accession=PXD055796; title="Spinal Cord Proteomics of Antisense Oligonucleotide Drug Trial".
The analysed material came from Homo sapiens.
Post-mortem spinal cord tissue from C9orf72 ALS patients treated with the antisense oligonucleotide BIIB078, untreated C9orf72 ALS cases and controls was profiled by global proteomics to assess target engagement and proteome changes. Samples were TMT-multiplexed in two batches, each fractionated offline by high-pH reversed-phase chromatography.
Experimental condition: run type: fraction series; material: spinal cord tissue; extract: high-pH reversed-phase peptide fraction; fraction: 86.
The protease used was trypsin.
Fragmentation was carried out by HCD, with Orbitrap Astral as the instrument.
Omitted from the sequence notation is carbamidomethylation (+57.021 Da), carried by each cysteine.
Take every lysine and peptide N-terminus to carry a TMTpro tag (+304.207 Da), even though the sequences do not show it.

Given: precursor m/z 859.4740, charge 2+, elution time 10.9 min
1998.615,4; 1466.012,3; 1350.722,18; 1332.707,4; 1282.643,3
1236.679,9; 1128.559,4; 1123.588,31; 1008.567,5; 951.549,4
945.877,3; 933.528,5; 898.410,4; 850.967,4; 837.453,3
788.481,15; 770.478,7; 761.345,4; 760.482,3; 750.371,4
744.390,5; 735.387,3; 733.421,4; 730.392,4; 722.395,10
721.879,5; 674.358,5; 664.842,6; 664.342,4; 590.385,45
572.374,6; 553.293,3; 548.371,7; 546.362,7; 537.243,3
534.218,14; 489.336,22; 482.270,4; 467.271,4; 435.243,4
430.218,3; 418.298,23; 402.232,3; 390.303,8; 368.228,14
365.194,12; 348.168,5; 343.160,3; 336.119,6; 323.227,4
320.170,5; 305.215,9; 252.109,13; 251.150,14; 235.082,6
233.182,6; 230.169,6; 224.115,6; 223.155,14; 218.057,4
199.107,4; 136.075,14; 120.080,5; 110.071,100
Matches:
  LATPTYGDLNHLV [0.99]
Mods: only the fixed ones | Theoretical neutral mass: 1716.9371 Da | Mass error: -2.1 ppm | Share of listed intensity explained: 77% | Backbone bonds with an ion: 10 of 12 | From protein: Tubulin beta-3 chain (TUBB3, Q13509) | Residues: 217-229 | Termini: one end was not made by the enzyme | Order taken from the database: P4-T5, L12-V13
Annotated peaks:
368.228 → y3 +HLV
482.270 → y4 +N
1128.559 → y10
418.298 → b1 +L
489.336 → b2 +A
590.385 → b3 +T
788.481 → b5 +PT
951.549 → b6 +Y
1008.567 → b7 +G
1123.588 → b8 +D
1236.679 → b9 +L
1350.722 → b10 +N
744.390 → b11^2 +H
750.371 → y7-17
1282.643 → y12-18
572.374 → b3-18
770.478 → b5-18
933.528 → b6-18
1332.707 → b10-18
735.387 → b11-18^2
390.303 → a1
850.967 → prec-17^2
199.107 → internal TP
223.155 → internal HL-28
224.115 → internal NH-28
251.150 → internal HL
252.109 → internal NH
336.119 → internal YGD
343.160 → internal DLN
365.194 → internal LNH
534.218 → internal PTYGD
110.071 → imm. H
136.075 → imm. Y
305.215 → cleaved tag